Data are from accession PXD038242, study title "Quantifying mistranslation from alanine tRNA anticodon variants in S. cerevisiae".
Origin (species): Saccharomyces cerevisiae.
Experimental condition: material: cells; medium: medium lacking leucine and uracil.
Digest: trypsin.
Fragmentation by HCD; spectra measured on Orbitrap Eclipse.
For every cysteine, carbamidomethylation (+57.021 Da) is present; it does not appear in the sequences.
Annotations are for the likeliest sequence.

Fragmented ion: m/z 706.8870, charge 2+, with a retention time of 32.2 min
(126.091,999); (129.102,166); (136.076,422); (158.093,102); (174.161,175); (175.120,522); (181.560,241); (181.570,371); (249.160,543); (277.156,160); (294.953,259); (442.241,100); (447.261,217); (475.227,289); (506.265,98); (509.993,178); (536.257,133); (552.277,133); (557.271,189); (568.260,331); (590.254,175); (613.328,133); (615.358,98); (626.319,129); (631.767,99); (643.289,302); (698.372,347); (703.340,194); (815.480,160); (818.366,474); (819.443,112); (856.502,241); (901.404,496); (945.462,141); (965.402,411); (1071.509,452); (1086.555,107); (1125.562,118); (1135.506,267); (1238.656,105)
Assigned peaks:
175.12 y1
615.36 y5
856.50 y7
1086.56 y9
442.24 b3
557.27 b4
506.27 b8^2+
1125.56 b9
1238.66 b10
158.09 y1-17
698.37 p-17^2+
126.09 imm. K(ac)-17
Leading candidate: K(ac)RDDQLNVNLR [0.99]
Calculated mass: 1411.7532 Da; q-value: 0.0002; Protein match: Putative glycosyltransferase HOC1 (HOC1, P47124); Residues whose order the peaks leave open: K1-R2, Q5-L6, N7-V8